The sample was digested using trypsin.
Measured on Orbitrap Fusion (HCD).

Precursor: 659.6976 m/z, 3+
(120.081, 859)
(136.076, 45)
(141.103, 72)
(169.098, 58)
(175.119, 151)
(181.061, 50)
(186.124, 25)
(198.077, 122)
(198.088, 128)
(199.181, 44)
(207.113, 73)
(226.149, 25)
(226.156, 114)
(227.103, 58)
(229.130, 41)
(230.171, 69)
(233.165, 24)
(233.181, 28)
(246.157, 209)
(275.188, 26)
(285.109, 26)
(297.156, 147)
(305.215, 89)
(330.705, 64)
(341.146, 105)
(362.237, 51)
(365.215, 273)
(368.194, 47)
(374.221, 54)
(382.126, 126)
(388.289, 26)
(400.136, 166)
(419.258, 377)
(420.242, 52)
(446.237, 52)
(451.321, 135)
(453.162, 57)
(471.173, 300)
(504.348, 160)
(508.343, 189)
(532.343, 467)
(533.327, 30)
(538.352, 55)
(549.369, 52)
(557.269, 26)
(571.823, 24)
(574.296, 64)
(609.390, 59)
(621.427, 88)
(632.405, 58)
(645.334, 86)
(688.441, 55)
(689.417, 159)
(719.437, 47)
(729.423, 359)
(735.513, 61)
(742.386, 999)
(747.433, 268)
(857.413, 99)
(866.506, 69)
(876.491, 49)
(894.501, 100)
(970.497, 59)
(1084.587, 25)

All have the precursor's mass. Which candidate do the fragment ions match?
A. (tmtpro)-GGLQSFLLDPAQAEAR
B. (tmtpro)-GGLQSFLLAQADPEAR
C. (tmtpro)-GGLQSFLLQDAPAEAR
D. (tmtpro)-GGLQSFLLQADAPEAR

A fits best.

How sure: 99%
Peak labels: 120.081 is immonium F, 141.103 is internal PA-CO, 169.098 is internal PA, 175.119 is y1, 229.130 is y2-NH3, 246.157 is y2, 297.156 is internal PAQ, 305.215 is cleaved tag, 362.237 is b1, 368.194 is internal PAQA, 419.258 is b2, 446.237 is y4, 504.348 is a3, 532.343 is b3, 557.269 is y5-NH3, 574.296 is y5, 645.334 is y6, 719.437 is a5, 729.423 is b5-H2O, 742.386 is y7, 747.433 is b5, 857.413 is y8, 866.506 is a6, 876.491 is b6-H2O, 894.501 is b6, 970.497 is y9